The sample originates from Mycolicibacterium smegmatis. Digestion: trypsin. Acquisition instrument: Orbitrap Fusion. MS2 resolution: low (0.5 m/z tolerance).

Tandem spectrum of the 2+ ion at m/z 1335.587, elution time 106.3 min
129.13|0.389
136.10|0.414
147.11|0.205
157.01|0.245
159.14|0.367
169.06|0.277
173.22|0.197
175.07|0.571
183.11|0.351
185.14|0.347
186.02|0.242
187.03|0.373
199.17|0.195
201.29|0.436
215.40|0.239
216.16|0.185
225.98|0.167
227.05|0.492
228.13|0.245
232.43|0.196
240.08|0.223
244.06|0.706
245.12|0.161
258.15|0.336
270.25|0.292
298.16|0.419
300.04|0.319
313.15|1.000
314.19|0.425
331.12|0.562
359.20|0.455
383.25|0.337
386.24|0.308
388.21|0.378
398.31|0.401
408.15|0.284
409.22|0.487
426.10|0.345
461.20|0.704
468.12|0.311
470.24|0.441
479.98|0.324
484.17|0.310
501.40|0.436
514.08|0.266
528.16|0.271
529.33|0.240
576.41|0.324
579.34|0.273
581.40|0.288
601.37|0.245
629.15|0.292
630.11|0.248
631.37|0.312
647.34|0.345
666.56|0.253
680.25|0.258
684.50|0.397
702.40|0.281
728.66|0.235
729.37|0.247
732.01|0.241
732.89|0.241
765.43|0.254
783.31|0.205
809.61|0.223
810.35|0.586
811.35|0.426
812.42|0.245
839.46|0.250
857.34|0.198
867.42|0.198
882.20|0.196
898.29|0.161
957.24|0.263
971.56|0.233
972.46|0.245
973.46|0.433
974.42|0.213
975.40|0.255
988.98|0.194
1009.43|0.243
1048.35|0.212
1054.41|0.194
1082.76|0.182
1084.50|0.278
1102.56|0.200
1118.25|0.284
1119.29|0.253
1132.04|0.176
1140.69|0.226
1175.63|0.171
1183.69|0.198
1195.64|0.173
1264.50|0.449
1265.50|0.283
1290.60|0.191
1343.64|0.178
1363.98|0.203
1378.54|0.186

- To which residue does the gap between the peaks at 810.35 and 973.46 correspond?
  Peak-to-peak difference 163.11; matches tyrosine (Y), residue mass 163.06.

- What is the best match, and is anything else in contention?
  1. DQSLGEVDFC[Carbamidomethyl]AAIYQYYADNAEK - 0.99

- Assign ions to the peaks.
  * 313.15 = b3-H2O
* 244.06 = b2
* 461.20 = y4
* 810.35 = y7
* 331.12 = b3
* 227.05 = b2-NH3
* 1264.50 = y10
* 973.46 = y8
* 136.10 = Imm-Y
* 129.13 = y1-H2O
* 426.10 = b4-H2O
* 647.34 = y6
* 484.17 = b5-NH3
* 1265.50 = y10 isotope
* 729.37 = b7
* 971.56 = y16++
* 147.11 = y1
* 225.98 = b2-H2O

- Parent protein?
  [NADP+] succinate-semialdehyde dehydrogenase (MSMEG_6452, A0R678), residues 82 to 104 (not unique: other genes encoding it, 1).

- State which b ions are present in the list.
  b2, b3 and b7.

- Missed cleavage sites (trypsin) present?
  None.